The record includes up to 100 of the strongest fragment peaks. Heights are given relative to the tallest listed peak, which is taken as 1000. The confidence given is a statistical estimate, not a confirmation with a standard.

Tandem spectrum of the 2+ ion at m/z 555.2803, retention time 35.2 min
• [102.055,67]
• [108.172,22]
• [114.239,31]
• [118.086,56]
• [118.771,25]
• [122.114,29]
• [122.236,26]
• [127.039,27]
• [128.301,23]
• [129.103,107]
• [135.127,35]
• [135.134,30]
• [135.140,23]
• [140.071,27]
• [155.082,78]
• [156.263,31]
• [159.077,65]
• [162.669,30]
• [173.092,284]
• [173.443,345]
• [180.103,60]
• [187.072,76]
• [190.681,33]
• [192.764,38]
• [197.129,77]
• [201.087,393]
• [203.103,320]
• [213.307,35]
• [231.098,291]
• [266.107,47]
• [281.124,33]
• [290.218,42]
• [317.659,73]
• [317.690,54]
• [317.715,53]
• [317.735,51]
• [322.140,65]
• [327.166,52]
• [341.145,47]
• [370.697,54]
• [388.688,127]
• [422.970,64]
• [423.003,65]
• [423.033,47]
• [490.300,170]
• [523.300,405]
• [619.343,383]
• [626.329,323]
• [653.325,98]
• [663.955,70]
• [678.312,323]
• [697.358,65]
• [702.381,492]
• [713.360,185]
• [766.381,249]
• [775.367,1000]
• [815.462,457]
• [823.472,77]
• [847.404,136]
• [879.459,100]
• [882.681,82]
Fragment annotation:
* 490.300 = y(4)
* 619.343 = y(5)
* 766.381 = y(6)
* 879.459 = y(7)
* 231.098 = b(2)
* 702.381 = y(6)-64
* 815.462 = y(7)-64
* 203.103 = a(2)
* 102.055 = E immonium
Proposed peptides:
* TELM(+15.99)ETTRI - 0.99
Chemical formula: C45H80N12O18S
Explained intensity: 31%
Bond coverage: 4 of 8
Source protein: ATP-dependent DNA helicase Q5 (RECQL5, O94762)
Residues: 670-678
Organism: Homo sapiens
Measured neutral mass: 1108.546 Da
Order taken from the database: T1-E2, T6-I9

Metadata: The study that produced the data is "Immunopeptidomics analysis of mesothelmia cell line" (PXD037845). The analysed material came from Homo sapiens. Protease treatment was omitted before the peptides were measured. MS/MS acquired on Orbitrap Fusion.